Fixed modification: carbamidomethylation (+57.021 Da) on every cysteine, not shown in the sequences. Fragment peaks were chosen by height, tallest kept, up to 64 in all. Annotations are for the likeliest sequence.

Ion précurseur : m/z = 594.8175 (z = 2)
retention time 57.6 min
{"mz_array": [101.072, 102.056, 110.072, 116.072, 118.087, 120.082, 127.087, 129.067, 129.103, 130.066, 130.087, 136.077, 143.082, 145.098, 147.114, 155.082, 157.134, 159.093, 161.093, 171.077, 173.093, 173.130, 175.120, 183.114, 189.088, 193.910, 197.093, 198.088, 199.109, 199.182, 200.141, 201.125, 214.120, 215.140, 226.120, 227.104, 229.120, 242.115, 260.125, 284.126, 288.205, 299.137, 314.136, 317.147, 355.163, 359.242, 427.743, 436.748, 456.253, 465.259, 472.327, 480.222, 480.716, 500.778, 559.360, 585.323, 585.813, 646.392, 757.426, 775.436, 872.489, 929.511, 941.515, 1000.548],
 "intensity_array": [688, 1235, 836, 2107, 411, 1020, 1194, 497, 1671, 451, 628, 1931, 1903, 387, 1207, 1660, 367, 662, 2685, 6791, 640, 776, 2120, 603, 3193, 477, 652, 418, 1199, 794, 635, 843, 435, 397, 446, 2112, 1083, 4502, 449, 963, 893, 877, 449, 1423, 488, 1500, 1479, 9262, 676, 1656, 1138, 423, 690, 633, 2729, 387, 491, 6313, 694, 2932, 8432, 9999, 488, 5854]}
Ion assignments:
mz,ion
175.120,y1 +R
288.205,y2 +L
359.242,y3 +A
472.327,y4 +L
559.360,y5 +S
646.392,y6 +S
775.436,y7 +E
872.489,y8 +P
436.748,y8²⁺
929.511,y9 +G
465.259,y9²⁺
1000.548,y10 +A
500.778,y10²⁺
189.088,b2 +ST
260.125,b3 +A
317.147,b4 +G
757.426,y7-H2O
427.743,y8-H2O²⁺
456.253,y9-H2O²⁺
171.077,b2-H2O
242.115,b3-H2O
299.137,b4-H2O
161.093,a2
585.813,parent-H2O²⁺
101.072,int AG-CO
127.087,int GP-CO
129.067,int AG
145.098,int TA-CO
155.082,int GP
173.093,int TA
173.130,int SL-CO
183.114,int SL-H2O
199.109,int PE-CO
201.125,int SL
226.120,int AGP
227.104,int PE
284.126,int GPE
314.136,int PES
355.163,int AGPE
102.056,E immonium
Rank 1: STAGPESSLALR [near certain]
Modifications: none
Chemical formula: C49H85N15O19
Matched intensity: 82%
Source protein: Scavenger receptor cysteine-rich domain-containing protein DMBT1 (DMBT1, Q9UGM3)
Species: Homo sapiens
Neutral mass: 1187.620 Da

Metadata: Sample species: Homo sapiens. Recorded for this sample: material: saliva; clinical group: healthy. Fragmentation type: HCD.